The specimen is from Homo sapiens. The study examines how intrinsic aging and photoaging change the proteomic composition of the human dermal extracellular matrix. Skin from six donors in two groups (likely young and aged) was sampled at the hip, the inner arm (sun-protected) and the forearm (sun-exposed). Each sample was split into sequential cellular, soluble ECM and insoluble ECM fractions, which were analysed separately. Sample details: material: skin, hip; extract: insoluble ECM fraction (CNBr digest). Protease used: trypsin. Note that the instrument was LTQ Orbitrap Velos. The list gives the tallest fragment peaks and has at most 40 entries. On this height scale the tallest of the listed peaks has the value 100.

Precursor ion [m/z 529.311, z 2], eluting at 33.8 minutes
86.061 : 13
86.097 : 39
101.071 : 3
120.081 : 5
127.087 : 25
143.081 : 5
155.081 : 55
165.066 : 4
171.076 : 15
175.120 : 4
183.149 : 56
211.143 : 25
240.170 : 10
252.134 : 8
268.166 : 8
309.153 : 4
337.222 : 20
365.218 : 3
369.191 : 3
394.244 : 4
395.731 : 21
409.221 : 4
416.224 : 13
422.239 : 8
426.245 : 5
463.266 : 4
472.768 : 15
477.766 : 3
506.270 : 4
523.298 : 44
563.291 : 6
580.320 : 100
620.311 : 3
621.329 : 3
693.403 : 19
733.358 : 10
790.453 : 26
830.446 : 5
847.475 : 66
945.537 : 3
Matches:
  IPGPIGPPGPR (confidence 0.50)
  LPGPIGPPGPR (confidence 0.50)
Mass alone cannot separate the I and L versions.
Measured neutral mass: 1056.607 Da
Ions assigned, assuming the first: y1 175.120, y4 426.245, y5 523.298, y6 580.320, y7 693.403, y8 790.453, y8++ 395.731, y9 847.475, y10++ 472.768, b2 211.143, b3 268.166, b4 365.218, y4-NH3 409.221, y5-NH3 506.270, y6-NH3 563.291, y9-NH3 830.446, a2 183.149, a3 240.170, a4 337.222, internal PG-CO 127.087, internal PG 155.081, internal PGP 252.134, internal GPPG 309.153, internal PGPIG 422.239, immonium L/I 86.097